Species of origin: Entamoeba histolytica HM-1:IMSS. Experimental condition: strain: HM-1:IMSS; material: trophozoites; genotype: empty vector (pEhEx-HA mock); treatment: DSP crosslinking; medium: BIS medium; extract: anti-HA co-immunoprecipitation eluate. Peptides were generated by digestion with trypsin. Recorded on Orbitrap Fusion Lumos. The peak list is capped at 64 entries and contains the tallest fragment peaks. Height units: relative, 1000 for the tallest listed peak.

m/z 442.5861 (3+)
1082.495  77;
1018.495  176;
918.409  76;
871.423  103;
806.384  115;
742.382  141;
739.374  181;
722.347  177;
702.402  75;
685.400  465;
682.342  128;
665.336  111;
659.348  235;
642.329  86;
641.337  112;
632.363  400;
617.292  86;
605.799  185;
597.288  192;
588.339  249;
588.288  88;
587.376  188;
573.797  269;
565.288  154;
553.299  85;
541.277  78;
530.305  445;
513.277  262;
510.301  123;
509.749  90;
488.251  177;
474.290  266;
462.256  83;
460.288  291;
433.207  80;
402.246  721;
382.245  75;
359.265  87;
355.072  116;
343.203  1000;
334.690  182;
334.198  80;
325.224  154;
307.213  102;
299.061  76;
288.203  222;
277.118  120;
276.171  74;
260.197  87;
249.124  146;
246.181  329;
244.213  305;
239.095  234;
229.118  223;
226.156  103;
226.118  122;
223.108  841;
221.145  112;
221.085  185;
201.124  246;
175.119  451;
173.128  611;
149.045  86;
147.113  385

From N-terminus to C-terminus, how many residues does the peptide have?
The peptide has 12 residues.

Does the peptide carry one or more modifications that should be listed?
Nope.

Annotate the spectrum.
y1 147.11
b2 226.16
y2 246.18
b3-H2O 307.21
b3 325.22
y3 359.27
b4 382.25
y4 474.29
b5 510.30
y5 587.38
y6 702.40
b7-NH3 722.35
b7 739.37

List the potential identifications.
1. KPVGQNDIDIVK (confidence 99%)

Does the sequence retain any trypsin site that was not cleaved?
Missed sites: 0.

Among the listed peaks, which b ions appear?
b2, b3, b4, b5 and b7.

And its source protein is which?
Glucosamine-6-phosphate isomerase, putative (EHI_174640, C4LZK9), residues 519 to 530.